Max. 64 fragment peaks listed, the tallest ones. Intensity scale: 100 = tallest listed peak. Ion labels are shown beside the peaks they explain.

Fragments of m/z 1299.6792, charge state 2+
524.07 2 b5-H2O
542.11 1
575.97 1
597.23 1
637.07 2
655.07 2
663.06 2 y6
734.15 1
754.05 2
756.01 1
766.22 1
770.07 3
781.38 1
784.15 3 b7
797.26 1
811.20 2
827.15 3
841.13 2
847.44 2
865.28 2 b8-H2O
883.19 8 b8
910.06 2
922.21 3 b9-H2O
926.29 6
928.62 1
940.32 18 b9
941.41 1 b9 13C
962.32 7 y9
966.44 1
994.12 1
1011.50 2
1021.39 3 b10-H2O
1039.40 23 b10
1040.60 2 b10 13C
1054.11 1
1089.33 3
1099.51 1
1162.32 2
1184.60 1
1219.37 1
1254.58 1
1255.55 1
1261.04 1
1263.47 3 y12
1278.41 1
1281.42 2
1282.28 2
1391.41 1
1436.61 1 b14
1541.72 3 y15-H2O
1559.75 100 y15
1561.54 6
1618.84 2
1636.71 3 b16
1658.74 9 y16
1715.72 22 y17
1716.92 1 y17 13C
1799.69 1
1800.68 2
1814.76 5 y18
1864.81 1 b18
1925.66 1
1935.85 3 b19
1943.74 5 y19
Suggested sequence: EAEVIIEVGVPAQTTVDLASTEAQK (prob. 0.99)
Modified residues: none | Chemical formula: C112H188N28O42 | Theoretical neutral mass: 2597.3436 Da | Mass error: +0.1 ppm | Bond coverage: 10 of 24 | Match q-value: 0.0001 | Measured neutral mass: 2597.344 Da | Order not fixed by the main ion series: E1-I6, P11-Q13, T15-V16, D17-L18, S20-K25

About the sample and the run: The digestion used trypsin. Fragment spectra were generated by CID and measured on Orbitrap Fusion Lumos. MS2 resolution: low (0.5 m/z tolerance).